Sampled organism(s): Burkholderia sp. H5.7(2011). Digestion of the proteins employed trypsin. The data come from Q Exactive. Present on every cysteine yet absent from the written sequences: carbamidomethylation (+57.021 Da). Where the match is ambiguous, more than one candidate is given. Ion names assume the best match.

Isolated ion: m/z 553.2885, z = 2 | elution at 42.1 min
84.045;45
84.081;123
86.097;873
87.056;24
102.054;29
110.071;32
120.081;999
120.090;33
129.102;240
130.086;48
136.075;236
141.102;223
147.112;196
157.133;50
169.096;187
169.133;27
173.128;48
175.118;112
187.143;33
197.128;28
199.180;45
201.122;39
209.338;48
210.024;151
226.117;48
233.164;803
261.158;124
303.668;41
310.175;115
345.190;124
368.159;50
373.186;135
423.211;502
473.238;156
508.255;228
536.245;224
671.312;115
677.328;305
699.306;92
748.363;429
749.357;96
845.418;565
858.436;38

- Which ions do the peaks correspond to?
  120.081 is immonium F | 86.097 is immonium L/I | 233.164 is a(2) | 845.418 is y(7) | 423.211 is y(7) 2+ | 748.363 is y(6) | 677.328 is y(5) | 129.102 is y(1)-H2O | 136.075 is immonium Y | 536.245 is internal PAGFY | 141.102 is internal PA-CO | 147.112 is y(1) | 169.096 is internal PA | 473.238 is y(3) | 373.186 is internal PAGF | 261.158 is b(2) | 84.081 is immonium K-NH3 | 310.175 is y(2) | 699.306 is internal PAGFYY | 368.159 is internal GFY | 130.086 is y(1)-NH3 | 226.117 is internal PAG

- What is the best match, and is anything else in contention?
  * FLPAGFYYK	99%

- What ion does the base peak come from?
  m/z 120.081 is due to immonium F, that is, the immonium ion of phenylalanine.